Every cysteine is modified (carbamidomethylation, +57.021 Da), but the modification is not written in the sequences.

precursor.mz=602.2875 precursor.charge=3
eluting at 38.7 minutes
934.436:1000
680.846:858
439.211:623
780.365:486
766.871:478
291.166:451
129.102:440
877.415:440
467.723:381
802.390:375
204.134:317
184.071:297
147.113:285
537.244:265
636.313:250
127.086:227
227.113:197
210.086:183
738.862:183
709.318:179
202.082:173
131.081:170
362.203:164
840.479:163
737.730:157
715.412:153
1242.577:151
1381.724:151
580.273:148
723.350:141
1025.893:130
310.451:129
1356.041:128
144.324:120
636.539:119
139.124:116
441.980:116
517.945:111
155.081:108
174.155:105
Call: GGSAGDLRGPEVEMSASGK
Assignment confidence: 99%
Chemical formula: C72H121N23O29S
Calculated monoisotopic mass: 1803.8421 Da
Error: -0.8 ppm
Explained intensity: 42%
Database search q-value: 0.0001
Measured neutral mass: 1803.841 Da
Fragment annotation:
934.436:1000 (?)
680.846:858 (y13++)
439.211:623 (?)
780.365:486 (?)
766.871:478 (y15++)
291.166:451 (y3+)
129.102:440 (y1-H2O+)
877.415:440 (?)
467.723:381 (?)
802.390:375 (y16++)
204.134:317 (y2+)
184.071:297 (b3-H2O+)
147.113:285 (y1+)
537.244:265 (y11-H2O++)
636.313:250 (?)
127.086:227 (?)
227.113:197 (?)
210.086:183 (?)
738.862:183 (?)
709.318:179 (y7+)
202.082:173 (b3+)
131.081:170 (?)
362.203:164 (y4+)
840.479:163 (?)
737.730:157 (?)
715.412:153 (?)
1242.577:151 (?)
1381.724:151 (?)
580.273:148 (y6+)
723.350:141 (?)
1025.893:130 (?)
310.451:129 (?)
1356.041:128 (?)
144.324:120 (?)
636.539:119 (?)
139.124:116 (?)
441.980:116 (?)
517.945:111 (?)
155.081:108 (?)
174.155:105 (?)

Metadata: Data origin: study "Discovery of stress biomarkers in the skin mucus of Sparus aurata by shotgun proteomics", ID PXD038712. Sample species: Sparus aurata. The proteins underwent trypsin digestion. Data acquired on Q Exactive.